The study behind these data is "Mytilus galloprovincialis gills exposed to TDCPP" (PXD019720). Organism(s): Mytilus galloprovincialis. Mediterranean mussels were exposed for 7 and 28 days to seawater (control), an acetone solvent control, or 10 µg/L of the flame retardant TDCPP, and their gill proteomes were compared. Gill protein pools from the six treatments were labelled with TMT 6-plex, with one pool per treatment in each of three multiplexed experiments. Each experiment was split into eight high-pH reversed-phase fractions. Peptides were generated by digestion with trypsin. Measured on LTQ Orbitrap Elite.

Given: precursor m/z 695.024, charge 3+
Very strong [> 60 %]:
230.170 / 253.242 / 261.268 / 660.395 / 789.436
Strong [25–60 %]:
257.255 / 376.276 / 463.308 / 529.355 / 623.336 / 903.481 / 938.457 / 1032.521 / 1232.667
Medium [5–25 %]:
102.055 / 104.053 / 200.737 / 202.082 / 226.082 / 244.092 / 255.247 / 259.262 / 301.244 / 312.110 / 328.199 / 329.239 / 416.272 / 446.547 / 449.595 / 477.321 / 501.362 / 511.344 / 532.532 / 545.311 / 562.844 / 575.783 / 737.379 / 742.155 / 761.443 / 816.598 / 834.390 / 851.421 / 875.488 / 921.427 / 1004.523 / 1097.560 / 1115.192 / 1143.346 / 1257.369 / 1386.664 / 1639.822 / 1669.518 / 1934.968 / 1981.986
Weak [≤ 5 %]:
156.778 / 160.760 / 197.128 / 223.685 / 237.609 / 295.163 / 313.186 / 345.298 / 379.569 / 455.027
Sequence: [+229.1629]-VSIMENELSNNC[+57.0215]SK[+229.1629] (confidence 99%)
Molecular formula: C80[13C]8H149N21[15N]2O30S2; Intensity explained: 62%; Backbone bonds with an ion: 13 of 13; Protein match: Ribosome-binding protein 1 (MGAL_10B058790, A0A8B6CZE9); Protein positions: 111-124; Neutral mass: 2082.050 Da; Residues the ladder does not order: none
Peak assignments:
| m/z | ion |
|---|---|
| 102.055 | immonium E |
| 104.053 | immonium M |
| 202.082 | int. SN |
| 226.082 | int. EN-H2O |
| 230.170 | intact tag |
| 244.092 | int. EN |
| 301.244 | a1 |
| 329.239 | b1 |
| 376.276 | y1 |
| 416.272 | b2 |
| 463.308 | y2 |
| 501.362 | a3 |
| 511.344 | b3-H2O |
| 529.355 | b3 |
| 623.336 | y3 |
| 660.395 | b4 |
| 737.379 | y4 |
| 761.443 | a5 |
| 789.436 | b5 |
| 834.390 | y12²⁺ |
| 851.421 | y5 |
| 875.488 | a6 |
| 903.481 | b6 |
| 921.427 | y6-NH3 |
| 938.457 | y6 |
| 1004.523 | a7 |
| 1032.521 | b7 |